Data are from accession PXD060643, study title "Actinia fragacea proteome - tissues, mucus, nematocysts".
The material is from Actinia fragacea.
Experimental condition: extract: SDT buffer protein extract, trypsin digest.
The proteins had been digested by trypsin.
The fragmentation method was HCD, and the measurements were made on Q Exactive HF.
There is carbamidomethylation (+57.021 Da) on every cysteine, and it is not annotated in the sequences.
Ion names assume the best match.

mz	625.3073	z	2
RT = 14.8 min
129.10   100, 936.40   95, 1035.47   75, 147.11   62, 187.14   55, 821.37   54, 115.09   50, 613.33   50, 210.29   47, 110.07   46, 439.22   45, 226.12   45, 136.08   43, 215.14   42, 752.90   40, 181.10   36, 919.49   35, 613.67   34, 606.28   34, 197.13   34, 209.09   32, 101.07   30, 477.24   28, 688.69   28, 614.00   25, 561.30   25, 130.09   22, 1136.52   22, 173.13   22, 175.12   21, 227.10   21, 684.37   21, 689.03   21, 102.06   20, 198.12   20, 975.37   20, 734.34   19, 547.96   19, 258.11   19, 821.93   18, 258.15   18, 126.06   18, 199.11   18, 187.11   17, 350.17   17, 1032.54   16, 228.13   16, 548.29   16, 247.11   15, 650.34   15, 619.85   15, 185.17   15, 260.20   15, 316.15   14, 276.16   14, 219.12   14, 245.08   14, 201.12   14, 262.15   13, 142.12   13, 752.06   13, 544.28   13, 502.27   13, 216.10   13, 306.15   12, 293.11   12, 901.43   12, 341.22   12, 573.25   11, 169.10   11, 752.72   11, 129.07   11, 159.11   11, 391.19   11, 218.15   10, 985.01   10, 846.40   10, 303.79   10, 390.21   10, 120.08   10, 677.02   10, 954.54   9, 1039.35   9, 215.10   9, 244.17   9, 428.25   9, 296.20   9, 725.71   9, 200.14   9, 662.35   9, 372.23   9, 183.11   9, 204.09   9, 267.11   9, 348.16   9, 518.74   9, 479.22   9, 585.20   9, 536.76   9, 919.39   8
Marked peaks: 175.12 is y1, 390.21 is y3, 477.24 is y4, 606.28 is y5, 734.34 is y6, 821.37 is y7, 936.40 is y8, 1035.47 is y9, 1136.52 is y10, 215.14 is b2, 197.13 is b2-H2O, 296.20 is b3-H2O, 187.14 is a2, 316.15 is TVD internal, 101.07 is immonium Q, 102.06 is immonium E
Putative IDs:
* LTVDSQESSQR, probability 99%
Modifications: none; Chemical formula: C49H84N16O22; Mass error: +4.3 ppm; Intensity explained: 26%; Backbone bonds with an ion: 9 of 10; Observed mass: 1248.600 Da